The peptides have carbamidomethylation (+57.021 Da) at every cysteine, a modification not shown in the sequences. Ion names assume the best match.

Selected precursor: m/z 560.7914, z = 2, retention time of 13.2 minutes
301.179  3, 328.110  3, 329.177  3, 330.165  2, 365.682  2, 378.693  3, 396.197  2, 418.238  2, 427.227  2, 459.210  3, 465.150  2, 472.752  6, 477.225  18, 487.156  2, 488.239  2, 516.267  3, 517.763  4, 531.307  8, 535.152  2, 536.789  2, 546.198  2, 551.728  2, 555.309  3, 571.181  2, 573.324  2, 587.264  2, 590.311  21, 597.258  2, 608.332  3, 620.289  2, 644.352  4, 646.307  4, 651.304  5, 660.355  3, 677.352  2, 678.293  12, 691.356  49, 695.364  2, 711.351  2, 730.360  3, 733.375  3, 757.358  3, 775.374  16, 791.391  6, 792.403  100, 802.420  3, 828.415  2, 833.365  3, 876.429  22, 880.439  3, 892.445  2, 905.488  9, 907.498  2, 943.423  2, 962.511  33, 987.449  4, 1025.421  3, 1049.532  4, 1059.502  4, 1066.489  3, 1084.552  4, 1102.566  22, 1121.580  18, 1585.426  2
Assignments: 477.23: y4, 590.31: y5, 691.36: y6, 792.40: y7, 905.49: y8, 962.51: y9, 1049.53: y10, 329.18: b4, 644.35: b7, 459.21: y4-H2O, 775.37: y7-NH3, 472.75: y9-H2O^2, 516.27: y10-H2O^2, 828.42: b9-NH3
Peptide call: ASGLTTLSNEK (0.99)
Monoisotopic mass: 1119.5772 Da
Matched intensity: 58%
Protein match: Eukaryotic translation initiation factor 3 subunit J (HCR1, A0A9W4XUU4)
Position in protein: 214-224
Measured neutral mass: 1119.568 Da
Termini: one end was not made by the enzyme
Residues whose order the peaks leave open: S8-K11

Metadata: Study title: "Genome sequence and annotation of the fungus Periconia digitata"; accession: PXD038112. Organism of origin: Periconia digitata. Sample details: strain: Y3 (CNCM I-4278); material: mycelium. The protein sample was treated with trypsin for digestion. Spectra were acquired on timsTOF Pro.